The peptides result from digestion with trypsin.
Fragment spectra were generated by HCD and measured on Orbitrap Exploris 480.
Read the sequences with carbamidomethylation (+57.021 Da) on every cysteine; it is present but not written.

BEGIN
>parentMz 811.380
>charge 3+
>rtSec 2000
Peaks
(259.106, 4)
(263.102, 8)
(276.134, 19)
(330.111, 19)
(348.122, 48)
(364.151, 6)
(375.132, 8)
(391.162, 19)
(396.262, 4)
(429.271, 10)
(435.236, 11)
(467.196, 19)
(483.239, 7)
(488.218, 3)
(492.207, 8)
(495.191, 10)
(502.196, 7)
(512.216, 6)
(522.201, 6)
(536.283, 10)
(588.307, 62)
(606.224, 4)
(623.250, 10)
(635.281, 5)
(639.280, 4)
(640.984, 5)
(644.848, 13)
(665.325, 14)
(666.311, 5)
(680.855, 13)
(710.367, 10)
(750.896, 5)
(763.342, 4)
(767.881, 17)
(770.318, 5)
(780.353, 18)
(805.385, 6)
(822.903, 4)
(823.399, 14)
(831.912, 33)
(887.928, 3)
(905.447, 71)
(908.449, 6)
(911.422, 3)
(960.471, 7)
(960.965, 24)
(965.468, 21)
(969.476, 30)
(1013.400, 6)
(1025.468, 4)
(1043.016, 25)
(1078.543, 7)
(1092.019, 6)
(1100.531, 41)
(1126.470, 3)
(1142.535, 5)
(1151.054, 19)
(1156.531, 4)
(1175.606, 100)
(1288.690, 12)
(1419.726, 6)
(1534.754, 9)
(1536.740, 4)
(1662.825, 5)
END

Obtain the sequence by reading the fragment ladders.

The 3+ precursor at m/z 811.380 corresponds to a neutral mass of 2431.118 Da.

Here is the y series, read from the C-terminus and starting from water plus a proton (19.018):
y ion 435.236: +416.218 = a gap, not read here
y ion 536.283: +101.047 = T
y ion 665.325: +129.042 = E
y ion 780.353: +115.028 = D
y ion 908.449: +128.096 = K
y ion 965.468: +57.019 = G
y ion 1078.543: +113.075 = L/I
y ion 1175.606: +97.063 = P
y ion 1288.690: +113.084 = L/I
y ion 1419.726: +131.036 = M
y ion 1534.754: +115.028 = D
y ion 1662.825: +128.071 = Q
Spacing between the final y ion and MH+: 769.30 = a gap, not read here

b ladder from the N-terminus, baseline proton = 1.007:
b ion 348.122: +347.115 = a gap, not read here
b ion 495.191: +147.069 = F
b ion 623.250: +128.059 = Q
b ion 770.318: +147.068 = F
b ion 1013.400: +243.082 = possibly D + Q, or E + N, or G + W

From these steps alone: [347.115]FQFQDMLPLGKDET[416.218]. Leu and Ile weigh the same, so both are written L.

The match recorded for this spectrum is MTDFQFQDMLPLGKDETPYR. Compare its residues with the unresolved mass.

347.115 = MTD (calculated 347.115)
416.218 = PYR (calculated 416.217)
Whole peptide: calculated 2431.119 Da, measured 2431.118.

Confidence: 99%
Annotation:
y3+	435.236
y4+	536.283
y5+	665.325
y6+	780.353
y7+	908.449
y8+	965.468
y8++	483.239
y9+	1078.543
y10+	1175.606
y10++	588.307
y11+	1288.690
y11++	644.848
y12+	1419.726
y12++	710.367
y13+	1534.754
y13++	767.881
y14+	1662.825
y14++	831.912
y15++	905.447
y16++	969.476
y17++	1043.016
y18++	1100.531
y19++	1151.054
b3+	348.122
b4+	495.191
b5+	623.250
b6+	770.318
b8+	1013.400
y14-H2O++	822.903
y14-NH3++	823.399
y16-H2O++	960.471
y16-NH3++	960.965
y18-NH3++	1092.019
y19-NH3++	1142.535
b3-H2O+	330.111
b5-NH3+	606.224
a4+	467.196
p-H2O+++	805.385
internal DF	263.102
internal FQ	276.134
internal TDF	364.151
internal QDM	375.132
internal DFQ	391.162
internal PLGK	396.262
internal QDML	488.218
internal TDFQ	492.207
internal FQDM	522.201